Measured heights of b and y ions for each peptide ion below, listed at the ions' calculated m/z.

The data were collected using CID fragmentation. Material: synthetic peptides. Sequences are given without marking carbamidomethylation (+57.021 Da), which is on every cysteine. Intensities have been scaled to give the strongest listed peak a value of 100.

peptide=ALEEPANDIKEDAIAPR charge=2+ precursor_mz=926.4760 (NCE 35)
272.172 3 y2
314.171 1 b3
343.209 8 y3
443.214 2 b4
450.251 1 y8^2+
456.293 3 y4
506.793 1 y9^2+
527.330 27 y5
540.266 1 b5
541.280 1 b10^2+
564.306 1 y10^2+
611.304 1 b6
621.328 4 y11^2+
642.357 11 y6
656.846 2 y12^2+
663.315 1 b12^2+
705.373 100 y13^2+
725.346 1 b7
755.375 1 b14^2+
769.894 16 y14^2+
771.400 19 y7
834.415 18 y15^2+
839.420 1 b16^2+
840.373 6 b8
890.957 4 y16^2+
899.495 25 y8
953.457 4 b9
1012.579 29 y9
1081.552 1 b10
1127.605 12 y10
1210.595 3 b11
1241.648 10 y11
1312.686 5 y12
1325.622 18 b12
1396.659 2 b13
1409.738 38 y13
1509.743 6 b14
1538.781 2 y14
1580.780 5 b15
1667.823 1 y15
1677.833 1 b16
1780.908 1 y16

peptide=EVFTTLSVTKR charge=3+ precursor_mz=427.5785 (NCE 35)
152.111 1 y2^2+
175.119 2 y1
202.634 1 y3^2+
229.118 3 b2
252.169 4 y4^2+
295.685 20 y5^2+
303.214 1 y2
376.187 1 b3
402.751 78 y7^2+
404.262 1 y3
453.274 100 y8^2+
503.330 1 y4
526.809 86 y9^2+
576.343 1 y10^2+
590.362 3 y5
703.446 1 y6
778.398 1 b7

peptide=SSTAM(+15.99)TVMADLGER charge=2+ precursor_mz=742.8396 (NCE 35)
276.119 8 b3
304.162 5 y2
347.156 4 b4
361.183 22 y3
396.189 2 y7^2+
474.267 24 y4
494.192 5 b5
496.247 5 y9^2+
589.294 37 y5
595.239 10 b6
605.284 17 y11^2+
655.808 17 y12^2+
660.331 46 y6
694.308 23 b7
791.372 100 y7
825.348 13 b8
890.440 26 y8
896.385 9 b9
991.488 32 y9
1011.412 10 b10
1124.496 9 b11
1138.523 24 y10
1181.518 5 b12
1209.560 9 y11
1310.560 9 b13
1310.608 9 y12
1397.640 1 y13

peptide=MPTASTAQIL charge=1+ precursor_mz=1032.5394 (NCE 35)
373.245 2 y3
401.185 1 b4
444.282 1 y4
488.217 2 b5
545.329 4 y5
589.265 4 b6
632.361 5 y6
660.302 10 b7
703.398 5 y7
788.361 34 b8
804.446 4 y8
901.445 100 b9
901.499 100 y9

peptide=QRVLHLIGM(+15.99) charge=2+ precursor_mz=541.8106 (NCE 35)
166.053 16 y1
223.075 64 y2
249.163 2 b4^2+
285.167 6 b2
317.693 39 b5^2+
336.159 37 y3
350.197 1 y6^2+
374.235 100 b6^2+
384.235 8 b3
399.731 1 y7^2+
430.777 82 b7^2+
449.243 30 y4
459.288 72 b8^2+
477.781 4 y8^2+
497.319 43 b4
586.302 35 y5
634.378 58 b5
699.386 7 y6
747.462 75 b6
798.454 6 y7
860.547 81 b7
917.568 16 b8
954.555 1 y8